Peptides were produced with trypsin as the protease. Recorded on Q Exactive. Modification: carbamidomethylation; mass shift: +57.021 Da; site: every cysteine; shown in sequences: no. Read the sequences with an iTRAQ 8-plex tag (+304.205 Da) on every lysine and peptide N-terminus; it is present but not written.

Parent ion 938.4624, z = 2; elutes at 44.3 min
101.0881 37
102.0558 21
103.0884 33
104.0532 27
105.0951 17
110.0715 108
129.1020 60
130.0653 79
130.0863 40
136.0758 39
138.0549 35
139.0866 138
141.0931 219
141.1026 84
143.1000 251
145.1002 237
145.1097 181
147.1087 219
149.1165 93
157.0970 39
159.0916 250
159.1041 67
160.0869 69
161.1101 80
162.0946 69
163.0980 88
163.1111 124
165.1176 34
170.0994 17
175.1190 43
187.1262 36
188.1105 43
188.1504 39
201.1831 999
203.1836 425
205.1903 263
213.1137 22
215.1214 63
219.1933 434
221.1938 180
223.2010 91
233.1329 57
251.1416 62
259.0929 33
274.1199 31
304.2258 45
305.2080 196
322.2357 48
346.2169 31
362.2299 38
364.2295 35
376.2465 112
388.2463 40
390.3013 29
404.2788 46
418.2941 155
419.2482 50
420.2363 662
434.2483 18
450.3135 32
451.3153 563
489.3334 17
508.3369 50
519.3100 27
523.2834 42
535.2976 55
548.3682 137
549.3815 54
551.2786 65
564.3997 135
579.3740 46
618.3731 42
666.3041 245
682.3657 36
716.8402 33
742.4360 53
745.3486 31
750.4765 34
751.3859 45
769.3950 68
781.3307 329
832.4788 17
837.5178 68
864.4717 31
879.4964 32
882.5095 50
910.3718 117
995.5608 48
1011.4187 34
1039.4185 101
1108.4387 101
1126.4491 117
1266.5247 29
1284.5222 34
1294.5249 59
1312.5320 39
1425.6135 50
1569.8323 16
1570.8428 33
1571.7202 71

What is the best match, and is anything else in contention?
  DMDDEESWIK (very high)

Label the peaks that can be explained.
imm(E) at 102.0558, imm(M) at 104.0532, imm(W) at 159.0916, b1 at 420.2363, y1 at 451.3153, a2 at 523.2834, b2 at 551.2786, y2 at 564.3997, b3 at 666.3041, y3 at 750.4765, b4 at 781.3307, y4 at 837.5178, b5 at 910.3718, a6 at 1011.4187, b6 at 1039.4185, b7-H2O at 1108.4387, b7 at 1126.4491, a8 at 1284.5222, b8-H2O at 1294.5249, b8 at 1312.5320, b9 at 1425.6135

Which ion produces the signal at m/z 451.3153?
Peak m/z 451.3153 -> y1: the last residue (K), charge 1+.

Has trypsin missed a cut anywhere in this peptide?
None were missed.

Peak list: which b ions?
b1, b2, b3, b4, b5, b6, b7, b8 and b9.